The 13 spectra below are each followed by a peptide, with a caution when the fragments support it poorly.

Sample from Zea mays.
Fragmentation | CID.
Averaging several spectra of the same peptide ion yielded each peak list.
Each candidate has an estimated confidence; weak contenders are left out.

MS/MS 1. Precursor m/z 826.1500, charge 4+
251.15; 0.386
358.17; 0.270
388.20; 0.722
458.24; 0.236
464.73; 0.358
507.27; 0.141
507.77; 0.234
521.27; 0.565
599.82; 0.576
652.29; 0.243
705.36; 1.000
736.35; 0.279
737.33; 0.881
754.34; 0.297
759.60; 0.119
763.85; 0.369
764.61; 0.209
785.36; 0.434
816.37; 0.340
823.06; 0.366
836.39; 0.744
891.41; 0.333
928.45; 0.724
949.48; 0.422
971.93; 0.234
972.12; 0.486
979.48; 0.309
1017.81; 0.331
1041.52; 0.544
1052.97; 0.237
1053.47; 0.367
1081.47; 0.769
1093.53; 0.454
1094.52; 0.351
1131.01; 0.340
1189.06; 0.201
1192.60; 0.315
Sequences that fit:
  LHHPNLSELVGYC(cam)MEHGQHLLVYDFHR 90%
Share of listed intensity explained: 56%
Explained peaks:
y5 737.33
y6 +V 836.39
y7 +L 949.48
y14++ 891.41
y16++ +YC(cam) 1052.97
y17++ +G 1081.47
y18++ +V 1131.01
y18+++ 754.34
y24+++ 972.12
y25+++ +H 1017.81
b2 +LH 251.15
b3 +H 388.20
b8 928.45
b8++ 464.73
b9 +L 1041.52
b9++ 521.27
y16++ isotope 1053.47

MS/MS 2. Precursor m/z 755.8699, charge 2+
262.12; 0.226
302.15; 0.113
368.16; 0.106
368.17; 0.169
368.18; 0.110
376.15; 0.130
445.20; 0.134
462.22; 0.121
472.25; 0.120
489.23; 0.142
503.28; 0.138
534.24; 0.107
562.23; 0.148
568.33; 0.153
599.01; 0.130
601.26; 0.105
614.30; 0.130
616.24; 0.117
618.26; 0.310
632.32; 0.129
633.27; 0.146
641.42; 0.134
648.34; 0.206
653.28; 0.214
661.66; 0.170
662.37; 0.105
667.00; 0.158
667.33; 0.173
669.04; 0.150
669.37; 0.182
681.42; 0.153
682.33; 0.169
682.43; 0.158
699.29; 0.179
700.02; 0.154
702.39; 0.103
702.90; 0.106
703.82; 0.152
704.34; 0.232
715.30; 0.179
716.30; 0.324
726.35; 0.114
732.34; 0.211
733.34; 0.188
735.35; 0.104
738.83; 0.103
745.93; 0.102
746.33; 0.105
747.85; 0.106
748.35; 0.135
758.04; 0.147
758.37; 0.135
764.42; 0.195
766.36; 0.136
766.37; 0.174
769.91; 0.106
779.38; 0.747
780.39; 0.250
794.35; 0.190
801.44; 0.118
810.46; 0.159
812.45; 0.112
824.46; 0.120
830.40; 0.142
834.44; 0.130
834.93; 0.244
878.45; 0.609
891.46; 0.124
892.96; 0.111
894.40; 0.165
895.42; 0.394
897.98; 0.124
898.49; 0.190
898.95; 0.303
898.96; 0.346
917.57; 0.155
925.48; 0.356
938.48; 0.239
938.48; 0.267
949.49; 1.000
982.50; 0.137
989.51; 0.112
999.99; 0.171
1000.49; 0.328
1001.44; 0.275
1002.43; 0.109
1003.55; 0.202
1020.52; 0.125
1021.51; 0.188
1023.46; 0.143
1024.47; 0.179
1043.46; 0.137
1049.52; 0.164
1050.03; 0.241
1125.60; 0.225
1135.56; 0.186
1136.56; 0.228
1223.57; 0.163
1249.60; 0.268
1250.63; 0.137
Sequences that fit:
  NFNWAVFENELK 99%
Share of listed intensity explained: 28%
Explained peaks:
y4 503.28
y5 +E 632.32
y6 +F 779.38
y7 +V 878.45
y8 +A 949.49
y9 +W 1135.56
y10 +N 1249.60
b2 +NF 262.12
b3 +N 376.15
b4 +W 562.23
b5 +A 633.27
b6 +V 732.34
y5-H2O 614.30
b5-NH3 616.24
b6-NH3 715.30
a4 534.24
a6 704.34
y6 isotope 780.39
y9 isotope 1136.56
y10 isotope 1250.63

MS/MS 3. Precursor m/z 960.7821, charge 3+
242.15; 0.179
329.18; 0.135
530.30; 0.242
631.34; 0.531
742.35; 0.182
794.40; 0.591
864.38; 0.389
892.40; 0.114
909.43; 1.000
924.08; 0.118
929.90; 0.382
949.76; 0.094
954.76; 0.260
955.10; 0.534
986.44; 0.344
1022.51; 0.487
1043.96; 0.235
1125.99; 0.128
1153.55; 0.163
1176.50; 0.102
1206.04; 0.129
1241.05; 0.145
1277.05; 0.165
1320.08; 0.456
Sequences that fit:
  LQSAADLSAHTTATDDEMLDYTNQLR 90%
Share of listed intensity explained: 90%
Explained peaks:
y4 530.30
y5 +T 631.34
y6 +Y 794.40
y7 +D 909.43
y8 +L 1022.51
y9 +M 1153.55
y22++ 1241.05
y24++ +SA 1320.08
b2 +LQ 242.15
b3 +S 329.18
b15++ 742.35
b17++ +DE 864.38
b18++ +M 929.90
b19++ +L 986.44
b20++ +D 1043.96
y7-NH3 892.40
precursor-H2O+++ 954.76
precursor-NH3+++ 955.10

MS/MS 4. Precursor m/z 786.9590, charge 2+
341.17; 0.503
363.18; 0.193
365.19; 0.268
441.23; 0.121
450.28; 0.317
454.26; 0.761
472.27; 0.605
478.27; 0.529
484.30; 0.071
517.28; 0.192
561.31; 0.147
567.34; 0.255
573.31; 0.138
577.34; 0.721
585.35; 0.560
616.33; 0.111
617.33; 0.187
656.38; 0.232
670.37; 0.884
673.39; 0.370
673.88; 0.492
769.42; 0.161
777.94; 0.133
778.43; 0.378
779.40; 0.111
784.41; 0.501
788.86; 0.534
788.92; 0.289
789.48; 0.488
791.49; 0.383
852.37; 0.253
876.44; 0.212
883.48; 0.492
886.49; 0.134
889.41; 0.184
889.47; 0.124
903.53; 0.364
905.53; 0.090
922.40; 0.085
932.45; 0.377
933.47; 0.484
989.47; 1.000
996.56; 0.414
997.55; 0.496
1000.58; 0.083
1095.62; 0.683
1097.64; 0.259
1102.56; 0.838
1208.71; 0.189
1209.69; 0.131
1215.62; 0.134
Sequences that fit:
  LNHLVLVNPPITDK 99%
Share of listed intensity explained: 50%
Explained peaks:
y3 +TDK 363.18
y5 +PI 573.31
y6 +P 670.37
y7 +N 784.41
y8 +V 883.48
y9 +L 996.56
y10 +V 1095.62
y11 +L 1208.71
y12++ +H 673.39
b3 +LNH 365.19
b4 +L 478.27
b5 +V 577.34
b7 +LV 789.48
b8 +N 903.53
b9 +P 1000.58
b10 +P 1097.64
b12++ +IT 656.38
b8-NH3 886.49
a4 450.28
precursor-H2O++ 777.94
precursor-NH3++ 778.43
y12++ isotope 673.88
y9 isotope 997.55

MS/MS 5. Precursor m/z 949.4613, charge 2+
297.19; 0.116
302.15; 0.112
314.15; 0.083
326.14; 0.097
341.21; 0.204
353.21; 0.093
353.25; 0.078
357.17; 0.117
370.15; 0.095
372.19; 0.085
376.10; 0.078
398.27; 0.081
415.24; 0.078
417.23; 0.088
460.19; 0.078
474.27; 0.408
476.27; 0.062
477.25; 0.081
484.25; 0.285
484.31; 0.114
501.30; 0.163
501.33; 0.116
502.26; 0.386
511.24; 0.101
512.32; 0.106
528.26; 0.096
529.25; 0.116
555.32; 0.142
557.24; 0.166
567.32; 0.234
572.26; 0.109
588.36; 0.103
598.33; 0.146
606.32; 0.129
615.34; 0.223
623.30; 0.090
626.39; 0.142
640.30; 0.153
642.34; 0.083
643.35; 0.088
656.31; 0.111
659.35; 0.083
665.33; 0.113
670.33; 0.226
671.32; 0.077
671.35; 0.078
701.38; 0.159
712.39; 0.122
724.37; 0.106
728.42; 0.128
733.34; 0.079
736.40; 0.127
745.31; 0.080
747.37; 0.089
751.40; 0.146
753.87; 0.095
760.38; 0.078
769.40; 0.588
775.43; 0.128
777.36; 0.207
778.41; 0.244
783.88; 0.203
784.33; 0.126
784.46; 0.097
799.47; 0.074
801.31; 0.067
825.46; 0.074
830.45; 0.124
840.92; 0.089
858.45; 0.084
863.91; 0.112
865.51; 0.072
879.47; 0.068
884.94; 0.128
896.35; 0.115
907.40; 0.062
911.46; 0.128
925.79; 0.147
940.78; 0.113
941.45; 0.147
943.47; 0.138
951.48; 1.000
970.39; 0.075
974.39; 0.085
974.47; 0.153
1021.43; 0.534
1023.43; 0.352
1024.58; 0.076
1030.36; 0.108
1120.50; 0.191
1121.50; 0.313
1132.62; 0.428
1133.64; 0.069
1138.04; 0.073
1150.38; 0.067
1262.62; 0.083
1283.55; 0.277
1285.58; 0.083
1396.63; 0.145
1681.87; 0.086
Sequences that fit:
  MSIGLIYVN(deam)EHYSGWK 99%
Share of listed intensity explained: 24%
Explained peaks:
y4 477.25
y5 +Y 640.30
y6 +H 777.36
y8 +N(deam)E 1021.43
y9 +V 1120.50
y10 +Y 1283.55
y11 +I 1396.63
y13++ +GL 783.88
b5 502.26
b6 +I 615.34
b7 +Y 778.41
y3-H2O 372.19
b3-H2O 314.15
b5-H2O 484.25
b7-H2O 760.38
a5 474.27

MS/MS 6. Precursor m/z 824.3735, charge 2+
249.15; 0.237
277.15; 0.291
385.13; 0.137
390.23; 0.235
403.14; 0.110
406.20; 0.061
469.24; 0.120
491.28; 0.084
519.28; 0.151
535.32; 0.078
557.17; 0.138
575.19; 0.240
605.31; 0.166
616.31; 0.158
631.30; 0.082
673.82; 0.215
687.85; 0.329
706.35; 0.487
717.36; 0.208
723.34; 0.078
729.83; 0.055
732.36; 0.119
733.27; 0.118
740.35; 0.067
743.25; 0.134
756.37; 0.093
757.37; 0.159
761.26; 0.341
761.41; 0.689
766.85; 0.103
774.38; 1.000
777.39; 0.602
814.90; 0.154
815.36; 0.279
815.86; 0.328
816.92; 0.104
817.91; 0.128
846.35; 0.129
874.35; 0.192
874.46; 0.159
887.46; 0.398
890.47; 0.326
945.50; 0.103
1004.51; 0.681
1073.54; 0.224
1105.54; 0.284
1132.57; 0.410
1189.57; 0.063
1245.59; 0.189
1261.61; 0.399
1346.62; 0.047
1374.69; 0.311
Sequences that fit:
  N(deam)GETGDWIGTFQGHK 99%
Share of listed intensity explained: 41%
Explained peaks:
y4 469.24
y5 +F 616.31
y6 +T 717.36
y7 +G 774.38
y8 +I 887.46
y9 +W 1073.54
y11 +GD 1245.59
y12 +T 1346.62
y12++ 673.82
y14++ +GE 766.85
b4 403.14
b6 +GD 575.19
b7 +W 761.26
b8 +I 874.35
y7-H2O 756.37
b4-H2O 385.13
b6-H2O 557.17
b7-H2O 743.25
a7 733.27
a8 846.35
precursor-H2O++ 815.36
precursor-H2O++ isotope 815.86

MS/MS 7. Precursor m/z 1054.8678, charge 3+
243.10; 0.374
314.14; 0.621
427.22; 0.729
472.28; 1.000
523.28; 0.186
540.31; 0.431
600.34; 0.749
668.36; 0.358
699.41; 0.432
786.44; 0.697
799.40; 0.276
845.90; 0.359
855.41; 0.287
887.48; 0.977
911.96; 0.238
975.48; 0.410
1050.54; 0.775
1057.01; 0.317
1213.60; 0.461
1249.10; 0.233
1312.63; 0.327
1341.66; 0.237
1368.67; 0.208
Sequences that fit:
  NQALLQMEDLHASVSALQYYTSVQPSIR 99%
Share of listed intensity explained: 90%
Explained peaks:
y4 472.28
y5 +Q 600.34
y6 +V 699.41
y7 +S 786.44
y8 +T 887.48
y9 +Y 1050.54
y10 +Y 1213.60
y11 +Q 1341.66
y24++ 1368.67
b2 +NQ 243.10
b3 +A 314.14
b4 +L 427.22
b5 +L 540.31
b6 +Q 668.36
b7 +M 799.40
b18++ 975.48
b19++ +Y 1057.01
b5-NH3 523.28
b16-H2O++ 845.90

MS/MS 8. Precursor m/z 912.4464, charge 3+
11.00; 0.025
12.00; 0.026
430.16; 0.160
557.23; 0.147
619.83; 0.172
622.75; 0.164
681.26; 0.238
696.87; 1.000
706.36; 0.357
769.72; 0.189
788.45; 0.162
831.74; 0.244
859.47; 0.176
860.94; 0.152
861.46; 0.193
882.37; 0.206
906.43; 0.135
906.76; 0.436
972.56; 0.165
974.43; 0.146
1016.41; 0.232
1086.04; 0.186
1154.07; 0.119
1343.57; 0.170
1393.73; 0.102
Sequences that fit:
  NEWHNATYPMVPGHEIAGVVTEVGK 90%
Share of listed intensity explained: 70%
Explained peaks:
y8 788.45
y9 +A 859.47
y10 +I 972.56
y12++ +HE 619.83
y14++ +PG 696.87
b3 +NEW 430.16
b5 +HN 681.26
b8 +ATY 1016.41
b9++ +P 557.23
b10++ +M 622.75
b11 +V 1343.57
b15++ 882.37
b17++ +IA 974.43
precursor-H2O+++ 906.43
precursor-NH3+++ 906.76

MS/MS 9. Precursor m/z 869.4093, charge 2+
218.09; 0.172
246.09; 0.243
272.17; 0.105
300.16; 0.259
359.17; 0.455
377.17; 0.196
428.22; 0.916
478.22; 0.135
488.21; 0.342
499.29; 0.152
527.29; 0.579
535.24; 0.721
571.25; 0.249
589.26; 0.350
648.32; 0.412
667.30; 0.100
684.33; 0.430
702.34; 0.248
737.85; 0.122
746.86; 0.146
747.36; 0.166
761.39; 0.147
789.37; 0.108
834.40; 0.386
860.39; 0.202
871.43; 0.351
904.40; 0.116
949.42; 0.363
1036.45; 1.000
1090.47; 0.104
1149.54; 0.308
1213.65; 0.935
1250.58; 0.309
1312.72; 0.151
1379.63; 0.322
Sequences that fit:
  NMIETLSDWLGTSDR 99%
Share of listed intensity explained: 71%
Explained peaks:
y3 +SDR 377.17
y4 +T 478.22
y5 +G 535.24
y6 +L 648.32
y7 +W 834.40
y8 +D 949.42
y9 +S 1036.45
y10 +L 1149.54
y11 +T 1250.58
y12 +E 1379.63
y13++ +I 746.86
b2 +NM 246.09
b3 +I 359.17
b4 +E 488.21
b5 +T 589.26
b6 +L 702.34
b7 +S 789.37
b8 +D 904.40
b9 +W 1090.47
y13-H2O++ 737.85
b5-H2O 571.25
b6-H2O 684.33
a2 218.09
precursor-H2O++ 860.39
internal WL-CO 272.17
internal WL 300.16
y13++ isotope 747.36

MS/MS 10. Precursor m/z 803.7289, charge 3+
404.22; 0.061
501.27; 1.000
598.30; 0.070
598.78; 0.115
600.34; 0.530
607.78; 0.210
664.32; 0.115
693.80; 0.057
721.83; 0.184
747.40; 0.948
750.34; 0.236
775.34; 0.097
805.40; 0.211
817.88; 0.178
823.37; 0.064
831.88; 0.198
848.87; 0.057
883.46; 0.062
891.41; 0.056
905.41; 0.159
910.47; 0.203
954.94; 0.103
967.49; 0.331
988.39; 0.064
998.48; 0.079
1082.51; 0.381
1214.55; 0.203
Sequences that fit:
  LLPHYSTADSEIDGYFVPAGTR 90%
Share of listed intensity explained: 87%
Protein: Indolin-2-one monooxygenase (CYP71C2, Q43255)
Explained peaks:
y4 404.22
y5 +P 501.27
y6 +V 600.34
y7 +F 747.40
y8 +Y 910.47
y9 +G 967.49
y10 +D 1082.51
y11++ +I 598.30
b8 883.46
b9 +D 998.48
b11 +SE 1214.55
b11++ 607.78
b12++ +I 664.32
b13++ +D 721.83
b14++ +G 750.34
b15++ +Y 831.88
b16++ +F 905.41
b17++ +V 954.94
b11-H2O++ 598.78

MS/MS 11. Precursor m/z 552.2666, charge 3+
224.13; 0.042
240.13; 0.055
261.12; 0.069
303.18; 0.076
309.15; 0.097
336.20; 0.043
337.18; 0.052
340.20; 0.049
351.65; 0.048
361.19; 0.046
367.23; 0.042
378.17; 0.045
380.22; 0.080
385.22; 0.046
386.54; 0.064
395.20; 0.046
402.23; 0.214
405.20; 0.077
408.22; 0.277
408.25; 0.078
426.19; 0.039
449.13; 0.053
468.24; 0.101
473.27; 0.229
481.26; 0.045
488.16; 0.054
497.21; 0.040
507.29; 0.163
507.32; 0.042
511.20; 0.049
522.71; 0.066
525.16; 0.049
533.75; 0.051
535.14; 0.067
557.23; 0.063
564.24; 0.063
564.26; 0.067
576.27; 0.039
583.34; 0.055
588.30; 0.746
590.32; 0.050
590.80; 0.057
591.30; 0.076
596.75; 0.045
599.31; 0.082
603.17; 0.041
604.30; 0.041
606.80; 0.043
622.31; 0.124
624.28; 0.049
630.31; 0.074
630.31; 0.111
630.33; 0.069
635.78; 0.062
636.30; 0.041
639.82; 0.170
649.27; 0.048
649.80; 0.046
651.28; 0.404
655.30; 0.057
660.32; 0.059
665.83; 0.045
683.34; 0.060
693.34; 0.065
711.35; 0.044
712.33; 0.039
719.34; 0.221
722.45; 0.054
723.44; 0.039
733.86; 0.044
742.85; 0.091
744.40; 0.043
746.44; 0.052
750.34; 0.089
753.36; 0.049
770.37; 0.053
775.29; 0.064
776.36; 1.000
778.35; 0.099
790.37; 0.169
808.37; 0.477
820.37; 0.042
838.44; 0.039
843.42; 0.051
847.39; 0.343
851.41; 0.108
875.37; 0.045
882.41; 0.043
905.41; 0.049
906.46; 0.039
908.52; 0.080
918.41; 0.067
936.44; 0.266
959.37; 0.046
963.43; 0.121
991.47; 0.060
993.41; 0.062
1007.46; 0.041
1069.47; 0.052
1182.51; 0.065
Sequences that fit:
  PGPGVVDADAGMDAVQR 99%
Share of listed intensity explained: 52%
Explained peaks:
y2 +QR 303.18
y3 +V 402.23
y4 +A 473.27
y5 +D 588.30
y6 +M 719.34
y7 +G 776.36
y8 +A 847.39
y12++ 624.28
b4 309.15
b5 +V 408.22
b6 +V 507.29
b7 +D 622.31
b8 +A 693.34
b9 +D 808.37
b11 +AG 936.44
b13 +MD 1182.51
y3-NH3 385.22
y6-NH3++ 351.65
y16-H2O++ 770.37
b7-H2O 604.30
b9-H2O 790.37
b11-H2O 918.41
a3 224.13
a5 380.22
internal PGVVD 468.24

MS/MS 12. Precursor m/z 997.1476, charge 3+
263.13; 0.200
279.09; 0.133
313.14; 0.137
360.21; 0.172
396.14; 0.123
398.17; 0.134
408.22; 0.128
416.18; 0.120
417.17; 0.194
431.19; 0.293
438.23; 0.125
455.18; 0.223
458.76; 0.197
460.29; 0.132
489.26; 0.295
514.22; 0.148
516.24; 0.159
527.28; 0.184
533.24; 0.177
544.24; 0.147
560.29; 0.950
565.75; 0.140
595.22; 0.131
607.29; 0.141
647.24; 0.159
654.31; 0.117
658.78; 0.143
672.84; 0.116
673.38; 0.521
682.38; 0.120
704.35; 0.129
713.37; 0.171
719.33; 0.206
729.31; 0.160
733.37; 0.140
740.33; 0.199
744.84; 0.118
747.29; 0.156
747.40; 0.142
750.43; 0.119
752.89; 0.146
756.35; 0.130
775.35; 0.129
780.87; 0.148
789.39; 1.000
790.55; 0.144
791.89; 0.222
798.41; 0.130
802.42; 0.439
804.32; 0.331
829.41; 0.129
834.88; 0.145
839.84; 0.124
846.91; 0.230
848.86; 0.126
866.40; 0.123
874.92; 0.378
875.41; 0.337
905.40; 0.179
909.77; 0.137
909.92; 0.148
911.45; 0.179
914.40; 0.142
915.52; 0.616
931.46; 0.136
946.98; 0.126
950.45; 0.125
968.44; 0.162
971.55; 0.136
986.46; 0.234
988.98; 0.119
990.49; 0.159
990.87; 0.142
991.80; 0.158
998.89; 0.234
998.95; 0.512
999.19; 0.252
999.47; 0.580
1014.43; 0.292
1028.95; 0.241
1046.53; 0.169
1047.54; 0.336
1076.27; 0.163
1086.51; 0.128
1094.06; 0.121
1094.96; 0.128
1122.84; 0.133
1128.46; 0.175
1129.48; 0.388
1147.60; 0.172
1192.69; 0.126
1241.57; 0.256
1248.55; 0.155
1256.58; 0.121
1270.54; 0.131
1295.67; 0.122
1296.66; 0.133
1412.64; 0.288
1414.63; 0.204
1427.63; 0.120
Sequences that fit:
  LMN(deam)GNN(deam)TGPINLGNPGEFTMLELAENVK 35%
  LMN(deam)GN(deam)NTGPINLGNPGEFTMLELAENVK 30%
  LMNGN(deam)N(deam)TGPINLGNPGEFTMLELAENVK 20%
Explained peaks (top candidate):
y3 +NVK 360.21
y4 +E 489.26
y5 +A 560.29
y6 +L 673.38
y7 +E 802.42
y8 +L 915.52
y9 +M 1046.53
y10 +T 1147.60
y14++ 789.39
y16++ +GN 874.92
y17++ +L 931.46
b4 417.17
b7 +NN(deam)T 747.29
b8 +G 804.32
b10 +PI 1014.43
b11 +N 1128.46
b12 +L 1241.57
b14 +GN 1412.64
y14-NH3++ 780.87
y16-NH3++ 866.40
a10 986.46
internal NPGE 398.17
internal PGEF 431.19
y16++ isotope 875.41

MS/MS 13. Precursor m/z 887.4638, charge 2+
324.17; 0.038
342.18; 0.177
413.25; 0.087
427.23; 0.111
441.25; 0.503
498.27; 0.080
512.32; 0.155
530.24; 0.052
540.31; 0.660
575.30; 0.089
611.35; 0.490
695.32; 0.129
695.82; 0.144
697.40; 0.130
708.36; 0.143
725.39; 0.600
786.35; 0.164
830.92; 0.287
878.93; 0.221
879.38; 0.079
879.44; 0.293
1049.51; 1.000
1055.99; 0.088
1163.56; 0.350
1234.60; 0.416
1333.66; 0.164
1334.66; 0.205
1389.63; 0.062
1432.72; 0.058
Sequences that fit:
  LPMVVANPDYVTVEAR 90%
Share of listed intensity explained: 90%
Explained peaks:
y5 575.30
y9 1049.51
y10 +N 1163.56
y11 +A 1234.60
y12 +V 1333.66
y13 +V 1432.72
y15++ +PM 830.92
b3 +LPM 342.18
b4 +V 441.25
b5 +V 540.31
b6 +A 611.35
b7 +N 725.39
b3-H2O 324.17
b7-NH3 708.36
a4 413.25
a5 512.32
a7 697.40
precursor-NH3++ 878.93
internal PMVV 427.23
internal PMVVA 498.27
precursor-NH3++ isotope 879.44
y12 isotope 1334.66